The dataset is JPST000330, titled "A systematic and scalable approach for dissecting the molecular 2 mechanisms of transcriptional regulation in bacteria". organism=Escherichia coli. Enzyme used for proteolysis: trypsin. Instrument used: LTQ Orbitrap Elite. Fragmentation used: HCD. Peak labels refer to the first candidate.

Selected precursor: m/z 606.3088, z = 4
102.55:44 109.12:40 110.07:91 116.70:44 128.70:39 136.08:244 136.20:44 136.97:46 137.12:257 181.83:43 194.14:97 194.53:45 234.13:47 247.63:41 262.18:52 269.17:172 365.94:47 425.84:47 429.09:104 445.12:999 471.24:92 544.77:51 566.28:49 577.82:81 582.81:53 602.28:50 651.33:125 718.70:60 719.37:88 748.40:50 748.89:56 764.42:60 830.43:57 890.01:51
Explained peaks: 110.07 is immonium H | 136.08 is immonium Y | 137.12 is y1-H2O | 269.17 is y2 | 471.24 is y4 | 544.77 is y9++ | 602.28 is y10++ | 651.33 is b6 | 718.70 is b19+++ | 764.42 is b7
Potential peptides:
* DGNK(+8.01)LDLYGK(+8.01)VDGLHYFSDNK(+8.01) (fairly confident)
Modified residues: a heavy SILAC label on K4, a heavy SILAC label on K10 and a heavy SILAC label on K21; Monoisotopic mass: 2421.2027 Da; Bonds covered: 6 of 20; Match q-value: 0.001; Source protein: Outer membrane porin C (ompC, P06996); Position in protein: 28-48; Taxon: Escherichia coli; Neutral mass: 2421.206 Da; Stretches of unproven order: D1-D6, Y8-V11, G13-F17, S18-D19, N20-K21